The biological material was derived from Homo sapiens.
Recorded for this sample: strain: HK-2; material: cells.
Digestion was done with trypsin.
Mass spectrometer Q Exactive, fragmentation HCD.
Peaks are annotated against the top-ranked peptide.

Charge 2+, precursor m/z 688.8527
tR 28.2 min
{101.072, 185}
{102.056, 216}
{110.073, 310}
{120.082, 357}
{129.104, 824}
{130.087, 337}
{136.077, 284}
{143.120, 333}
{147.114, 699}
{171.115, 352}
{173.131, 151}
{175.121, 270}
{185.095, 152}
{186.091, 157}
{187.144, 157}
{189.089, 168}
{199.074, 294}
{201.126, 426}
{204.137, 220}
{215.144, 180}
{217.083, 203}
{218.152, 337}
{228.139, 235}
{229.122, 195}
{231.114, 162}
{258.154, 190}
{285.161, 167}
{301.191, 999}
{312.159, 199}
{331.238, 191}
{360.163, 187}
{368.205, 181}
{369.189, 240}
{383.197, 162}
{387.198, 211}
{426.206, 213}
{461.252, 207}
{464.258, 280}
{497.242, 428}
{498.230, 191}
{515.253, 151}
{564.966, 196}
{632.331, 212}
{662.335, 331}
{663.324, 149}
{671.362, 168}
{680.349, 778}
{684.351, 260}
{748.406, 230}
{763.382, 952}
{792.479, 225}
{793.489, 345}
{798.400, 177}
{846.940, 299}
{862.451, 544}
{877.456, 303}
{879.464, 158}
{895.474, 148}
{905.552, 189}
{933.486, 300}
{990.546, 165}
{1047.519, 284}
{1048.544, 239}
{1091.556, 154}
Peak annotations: 101.072 imm Q; 102.056 a1; 129.104 y1-H2O; 130.087 y1-NH3; 147.114 y1; 189.089 a2; 199.074 b2-H2O; 217.083 b2; 285.161 internal-NAV; 312.159 b3-H2O; 426.206 b4-H2O; 461.252 y3; 497.242 b5-H2O; 498.230 b5-NH3; 515.253 b5; 662.335 y5; 680.349 precursor-NH3²⁺; 763.382 y6; 862.451 y7; 933.486 y8; 1047.519 y9
Match: ESLNAVTSNWQK
Conf.: near certain, 99%
PTMs: none
Chemical formula: C59H93N17O21
Precursor error: +12.8 ppm
Share of listed intensity explained: 42%
Bond coverage: 8 of 11
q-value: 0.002
Protein match: Utrophin (UTRN, P46939)
Stretches of unproven order: E1-S2, S8-N9, W10-Q11